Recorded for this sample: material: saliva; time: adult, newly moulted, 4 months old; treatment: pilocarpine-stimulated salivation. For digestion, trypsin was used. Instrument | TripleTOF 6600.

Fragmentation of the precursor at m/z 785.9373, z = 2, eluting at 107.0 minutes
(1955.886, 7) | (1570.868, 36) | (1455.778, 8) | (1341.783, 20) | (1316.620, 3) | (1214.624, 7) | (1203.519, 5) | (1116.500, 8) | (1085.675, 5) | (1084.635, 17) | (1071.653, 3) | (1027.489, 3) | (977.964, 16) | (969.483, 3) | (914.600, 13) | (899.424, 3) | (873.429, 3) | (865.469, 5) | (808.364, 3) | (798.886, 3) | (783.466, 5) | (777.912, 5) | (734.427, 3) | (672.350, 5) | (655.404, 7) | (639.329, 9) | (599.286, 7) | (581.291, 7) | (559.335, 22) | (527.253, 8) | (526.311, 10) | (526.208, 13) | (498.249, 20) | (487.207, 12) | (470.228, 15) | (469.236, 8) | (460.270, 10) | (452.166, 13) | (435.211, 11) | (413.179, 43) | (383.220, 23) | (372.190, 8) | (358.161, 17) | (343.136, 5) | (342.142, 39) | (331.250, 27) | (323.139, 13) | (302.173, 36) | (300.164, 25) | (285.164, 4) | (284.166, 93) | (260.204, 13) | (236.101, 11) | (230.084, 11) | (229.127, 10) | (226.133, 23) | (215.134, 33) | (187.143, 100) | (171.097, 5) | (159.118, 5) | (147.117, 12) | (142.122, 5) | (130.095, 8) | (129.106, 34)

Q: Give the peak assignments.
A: 147.12 -> y1 +K, 260.20 -> y2 +I, 460.27 -> y4 +EA, 559.34 -> y5 +V, 1084.64 -> y10, 1341.78 -> y12 +KE, 1455.78 -> y13 +N, 230.08 -> b2 +DN, 358.16 -> b3 +K, 487.21 -> b4 +E, 899.42 -> b8, 655.40 -> y6-NH3, 526.21 -> b5-H2O, 639.33 -> b6-H2O, 498.25 -> b9-NH3^2

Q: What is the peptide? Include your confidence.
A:
1. DNKEGLELIVEAIK | confident, 99%

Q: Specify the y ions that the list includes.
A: y1, y2, y4, y5, y10, y12 and y13.

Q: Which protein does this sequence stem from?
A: Enolase (A0A1Z5L6J9), residues 219 to 232 (other genes whose proteins hold it: 1).

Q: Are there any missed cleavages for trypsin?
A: Cleavage was missed after K3, for a total of 1.